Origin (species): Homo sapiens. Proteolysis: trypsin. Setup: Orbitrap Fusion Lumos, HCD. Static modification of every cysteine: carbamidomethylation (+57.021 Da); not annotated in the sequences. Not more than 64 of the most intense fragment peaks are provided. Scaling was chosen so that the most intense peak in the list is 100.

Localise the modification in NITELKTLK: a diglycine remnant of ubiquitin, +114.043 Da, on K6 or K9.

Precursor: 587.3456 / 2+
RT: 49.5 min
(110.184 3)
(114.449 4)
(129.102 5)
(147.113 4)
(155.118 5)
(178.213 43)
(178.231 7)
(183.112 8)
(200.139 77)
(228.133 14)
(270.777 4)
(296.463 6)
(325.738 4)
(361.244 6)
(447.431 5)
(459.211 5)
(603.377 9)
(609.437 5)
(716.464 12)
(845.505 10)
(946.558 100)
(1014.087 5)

NITELK[+114.0429]TLK, modified at K6. A fit to y1 at 147.113 and y3 at 361.244 is obtained with K6 and not with K9.

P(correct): 0.99
Ion assignments:
- y1-H2O, 129.102
- y1, 147.113
- a2, 200.139
- b2, 228.133
- y3, 361.244
- y4, 603.377
- y5, 716.464
- y6, 845.505
- y7, 946.558